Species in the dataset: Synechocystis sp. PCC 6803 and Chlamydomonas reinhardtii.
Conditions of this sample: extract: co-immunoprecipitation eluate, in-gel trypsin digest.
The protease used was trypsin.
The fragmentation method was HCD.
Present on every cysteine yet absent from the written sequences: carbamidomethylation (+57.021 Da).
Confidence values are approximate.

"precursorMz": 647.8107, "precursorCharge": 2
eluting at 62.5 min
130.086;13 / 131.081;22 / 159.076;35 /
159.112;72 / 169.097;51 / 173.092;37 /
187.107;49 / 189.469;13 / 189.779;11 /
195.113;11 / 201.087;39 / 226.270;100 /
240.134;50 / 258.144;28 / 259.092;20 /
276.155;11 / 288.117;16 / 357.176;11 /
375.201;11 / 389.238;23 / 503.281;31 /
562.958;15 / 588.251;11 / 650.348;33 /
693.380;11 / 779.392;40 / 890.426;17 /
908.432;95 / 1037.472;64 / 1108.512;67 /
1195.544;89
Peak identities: y7 at 908.432, y10 at 1195.544, a2 at 159.112, y9 at 1108.512, y8 at 1037.472, b2-H2O at 169.097, b3-H2O at 240.134, b2 at 187.107, y6 at 779.392, int. AE at 201.087, int. AE-CO at 173.092, int. SA at 159.076, y5 at 650.348, y4 at 503.281, b3 at 258.144, y3 at 389.238, int. SA-CO at 131.081, int. EE at 259.092, y7-H2O at 890.426, int. SAE at 288.117, y1-NH3 at 130.086, int. NLE at 357.176, y2 at 276.155, int. FNL at 375.201
Peptide matches:
1. VSAEEEFNLEK (99%)
Error: -1.6 ppm | Taxon: Chlamydomonas reinhardtii | Observed mass: 1293.607 Da | Order not fixed by the main ion series: E10-K11